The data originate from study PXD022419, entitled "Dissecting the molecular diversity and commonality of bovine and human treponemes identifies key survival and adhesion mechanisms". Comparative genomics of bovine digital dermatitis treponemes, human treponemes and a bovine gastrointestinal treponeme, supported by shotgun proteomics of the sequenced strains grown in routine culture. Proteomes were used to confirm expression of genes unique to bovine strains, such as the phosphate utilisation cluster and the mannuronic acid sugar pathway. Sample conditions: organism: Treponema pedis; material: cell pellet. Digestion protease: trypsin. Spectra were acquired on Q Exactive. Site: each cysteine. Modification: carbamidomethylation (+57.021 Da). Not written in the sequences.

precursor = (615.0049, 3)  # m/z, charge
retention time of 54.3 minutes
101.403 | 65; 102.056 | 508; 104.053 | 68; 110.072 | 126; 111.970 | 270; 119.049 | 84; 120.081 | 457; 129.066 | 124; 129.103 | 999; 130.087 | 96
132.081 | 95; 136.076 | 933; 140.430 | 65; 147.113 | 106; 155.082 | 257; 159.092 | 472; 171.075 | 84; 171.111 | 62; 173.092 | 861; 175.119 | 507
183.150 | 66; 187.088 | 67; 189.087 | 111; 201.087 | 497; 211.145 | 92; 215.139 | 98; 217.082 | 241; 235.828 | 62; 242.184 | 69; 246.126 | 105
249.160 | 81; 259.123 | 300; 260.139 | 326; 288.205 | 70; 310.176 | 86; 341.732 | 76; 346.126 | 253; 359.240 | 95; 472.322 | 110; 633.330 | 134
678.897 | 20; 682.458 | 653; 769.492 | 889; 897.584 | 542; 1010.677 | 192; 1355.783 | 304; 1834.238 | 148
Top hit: AETWSEELKSPLIAIR - confident, 99%
Modified residues: none | Precursor error: +2.3 ppm | Matched intensity: 55% | Protein match: Oleoyl-ACP hydrolase (TPE_1742, S6A491) | Position in protein: 75-90 | Measured neutral mass: 1841.993 Da
Ions assigned: {"Imm-E": 102.056, "Imm-W": 159.092, "a2": 173.092, "y1": 175.119, "int PL-CO": 183.150, "int SE-CO": 189.087, "b2": 201.087, "int PL": 211.145, "int SE": 217.082, "int LK": 242.184, "y2": 288.205, "y6++": 341.732, "int SEE": 346.126, "y3": 359.240, "y4": 472.322, "y6": 682.458, "y7": 769.492, "y8": 897.584, "y9": 1010.677, "y12": 1355.783}